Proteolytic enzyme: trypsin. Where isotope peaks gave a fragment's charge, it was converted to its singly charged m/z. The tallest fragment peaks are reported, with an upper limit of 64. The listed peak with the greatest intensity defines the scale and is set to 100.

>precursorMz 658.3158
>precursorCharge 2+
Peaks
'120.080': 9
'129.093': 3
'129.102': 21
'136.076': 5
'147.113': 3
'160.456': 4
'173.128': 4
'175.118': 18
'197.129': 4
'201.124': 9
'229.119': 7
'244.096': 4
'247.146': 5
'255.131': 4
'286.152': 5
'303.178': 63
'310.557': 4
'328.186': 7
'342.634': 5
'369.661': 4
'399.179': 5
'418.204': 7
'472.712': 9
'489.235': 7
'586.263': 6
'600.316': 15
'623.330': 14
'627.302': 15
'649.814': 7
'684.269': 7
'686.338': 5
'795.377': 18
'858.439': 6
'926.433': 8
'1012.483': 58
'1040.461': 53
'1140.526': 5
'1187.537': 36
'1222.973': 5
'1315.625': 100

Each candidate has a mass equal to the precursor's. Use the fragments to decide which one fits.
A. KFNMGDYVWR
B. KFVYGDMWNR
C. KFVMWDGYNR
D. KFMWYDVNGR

A (KFNMGDYVWR). Matched b and y ions by option: 5 for A, 3 for B, 3 for C and 3 for D.

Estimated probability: 0.99
Ion assignments: imm F 120.080 | imm Y 136.076 | y1 175.118 | y4 623.330 | y6 795.377 | y8 1040.461 | y9 1187.537 | parent 1315.625